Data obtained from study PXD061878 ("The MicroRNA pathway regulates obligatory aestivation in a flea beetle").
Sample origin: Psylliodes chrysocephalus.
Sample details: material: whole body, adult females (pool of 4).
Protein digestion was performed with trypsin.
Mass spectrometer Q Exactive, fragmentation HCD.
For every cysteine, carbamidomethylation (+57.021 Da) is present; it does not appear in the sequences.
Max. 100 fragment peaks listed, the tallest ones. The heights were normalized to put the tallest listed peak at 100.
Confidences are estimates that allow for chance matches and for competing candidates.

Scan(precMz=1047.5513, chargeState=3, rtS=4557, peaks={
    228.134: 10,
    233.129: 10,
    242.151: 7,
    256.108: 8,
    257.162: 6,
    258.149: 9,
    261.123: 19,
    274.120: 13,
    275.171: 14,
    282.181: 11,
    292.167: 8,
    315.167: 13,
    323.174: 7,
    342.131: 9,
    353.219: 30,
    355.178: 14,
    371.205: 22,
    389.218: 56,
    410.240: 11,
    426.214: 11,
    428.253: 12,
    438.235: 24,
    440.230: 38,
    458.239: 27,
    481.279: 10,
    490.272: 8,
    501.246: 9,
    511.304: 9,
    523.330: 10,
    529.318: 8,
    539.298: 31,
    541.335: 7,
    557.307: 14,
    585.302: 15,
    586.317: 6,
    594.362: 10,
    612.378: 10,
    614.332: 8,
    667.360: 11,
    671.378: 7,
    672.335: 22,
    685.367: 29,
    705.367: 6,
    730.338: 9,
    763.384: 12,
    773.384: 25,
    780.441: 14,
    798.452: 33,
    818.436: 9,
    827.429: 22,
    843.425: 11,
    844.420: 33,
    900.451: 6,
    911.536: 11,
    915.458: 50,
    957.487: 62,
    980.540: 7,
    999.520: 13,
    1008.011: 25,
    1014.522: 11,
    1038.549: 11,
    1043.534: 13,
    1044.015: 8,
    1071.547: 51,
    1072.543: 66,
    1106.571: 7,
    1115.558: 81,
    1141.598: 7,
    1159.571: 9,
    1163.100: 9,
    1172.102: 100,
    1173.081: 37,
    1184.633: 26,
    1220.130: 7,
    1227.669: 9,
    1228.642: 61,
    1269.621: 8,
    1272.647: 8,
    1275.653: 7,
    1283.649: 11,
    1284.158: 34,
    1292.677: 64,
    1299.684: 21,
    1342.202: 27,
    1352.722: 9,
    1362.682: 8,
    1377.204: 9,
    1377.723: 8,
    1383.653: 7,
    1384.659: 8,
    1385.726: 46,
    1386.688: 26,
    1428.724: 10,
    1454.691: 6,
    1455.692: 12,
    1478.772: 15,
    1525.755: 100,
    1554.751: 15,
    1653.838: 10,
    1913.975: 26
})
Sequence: LAWSVQILSGATPYKPEDIGVAATSFYQK
Confidence: near certain
Next best: none in contention
Modified residues: none
Chemical formula: C146H222N34O43
Error: +2.9 ppm
Share of listed intensity explained: 77%
Bonds covered: 22 of 28
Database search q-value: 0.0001
Protein: Fatty acid synthase (PSYICH_LOCUS15116, A0A9P0DBQ1)
Location: 2278-2306
Assigned peaks:
internal VQ 228.134
internal PY-CO 233.129
internal QI 242.151
internal WS-H2O 256.108
y2-H2O 257.162
y2-NH3 258.149
internal PY 261.123
internal WS 274.120
y2 275.171
internal YK 292.167
internal SVQ 315.167
internal PED 342.131
b3 371.205
internal PYK 389.218
internal SVQI 428.253
y3 438.235
b4-H2O 440.230
b4 458.239
internal WSVQ 501.246
a5 529.318
b5-H2O 539.298
b5 557.307
y4 585.302
b6-H2O 667.360
y5 672.335
b6 685.367
internal PYKPED 730.338
y14^2+ 763.384
y6 773.384
b7-H2O 780.441
b7 798.452
y15^2+ 827.429
y7 844.420
y16-NH3^2+ 900.451
b8 911.536
y8 915.458
y17^2+ 957.487
y18^2+ 1008.011
y9 1014.522
y19^2+ 1043.534
y10 1071.547
y10 iso1 1072.543
y21^2+ 1115.558
y22-H2O^2+ 1163.100
y22^2+ 1172.102
y11 1184.633
y23-NH3^2+ 1220.130
b12 1227.669
y23^2+ 1228.642
y24-NH3^2+ 1284.158
y24^2+ 1292.677
y25^2+ 1342.202
y26-NH3^2+ 1377.204
y26^2+ 1385.726
y27^2+ 1478.772
y14 1525.755
y15 1653.838
y17 1913.975